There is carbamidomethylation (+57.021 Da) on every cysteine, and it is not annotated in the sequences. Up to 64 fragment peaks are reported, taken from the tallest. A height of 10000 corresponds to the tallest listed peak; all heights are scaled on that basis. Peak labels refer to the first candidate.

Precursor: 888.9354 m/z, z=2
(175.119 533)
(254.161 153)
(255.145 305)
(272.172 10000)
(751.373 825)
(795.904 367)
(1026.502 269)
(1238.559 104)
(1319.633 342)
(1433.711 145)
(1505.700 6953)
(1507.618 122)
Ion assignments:
175.119 → y1
254.161 → y2-H2O
255.145 → y2-NH3
272.172 → y2
751.373 → b7
795.904 → y17^2
1026.502 → y12
1505.700 → b17
Likeliest peptide: GEVPRPDAAGPAGSAGDPR
Reliability: fairly confident
PTMs: none
Molecular formula: C73H117N25O27
Error: +0.7 ppm
Cleavages seen: 4 of 18
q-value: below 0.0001
Species: Frankia alni
Observed mass: 1775.856 Da

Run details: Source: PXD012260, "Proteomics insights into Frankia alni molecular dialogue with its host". The analysed material came from Frankia alni ACN14a. The peptides come from proteins digested with trypsin. The measurements were made on Q Exactive.